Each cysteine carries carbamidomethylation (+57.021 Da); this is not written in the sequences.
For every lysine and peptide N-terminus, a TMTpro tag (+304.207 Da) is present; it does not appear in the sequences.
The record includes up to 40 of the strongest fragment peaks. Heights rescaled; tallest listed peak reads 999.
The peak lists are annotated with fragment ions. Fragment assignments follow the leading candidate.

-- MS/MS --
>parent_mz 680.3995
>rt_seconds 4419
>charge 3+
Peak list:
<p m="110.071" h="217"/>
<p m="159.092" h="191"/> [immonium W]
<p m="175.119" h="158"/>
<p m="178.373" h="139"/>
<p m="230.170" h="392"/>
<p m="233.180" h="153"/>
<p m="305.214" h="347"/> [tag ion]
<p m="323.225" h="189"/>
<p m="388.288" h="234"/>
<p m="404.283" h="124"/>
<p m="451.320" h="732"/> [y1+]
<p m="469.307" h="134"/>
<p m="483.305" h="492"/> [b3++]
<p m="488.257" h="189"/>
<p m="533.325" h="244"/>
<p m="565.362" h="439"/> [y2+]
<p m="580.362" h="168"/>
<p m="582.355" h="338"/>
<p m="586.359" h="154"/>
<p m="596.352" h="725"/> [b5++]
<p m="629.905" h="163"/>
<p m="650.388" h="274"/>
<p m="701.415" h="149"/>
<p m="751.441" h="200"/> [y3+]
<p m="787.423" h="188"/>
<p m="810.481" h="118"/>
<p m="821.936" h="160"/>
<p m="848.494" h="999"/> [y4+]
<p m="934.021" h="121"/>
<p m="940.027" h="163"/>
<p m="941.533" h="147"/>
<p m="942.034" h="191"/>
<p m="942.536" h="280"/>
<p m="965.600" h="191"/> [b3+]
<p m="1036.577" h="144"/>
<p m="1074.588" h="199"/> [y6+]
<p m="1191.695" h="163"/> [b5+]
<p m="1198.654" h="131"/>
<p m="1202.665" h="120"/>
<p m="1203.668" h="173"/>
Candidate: KNNPEPWNK (confidence 99%)
Modified residues: only the fixed ones
Formula: C74[13C]21H150N18[15N]6O24
Calculated mass: 2038.1781 Da
Mass error: -0.7 ppm

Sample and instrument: Sample from Mus musculus. The protease used was trypsin. Fragmentation by HCD; spectra measured on Orbitrap Fusion Lumos.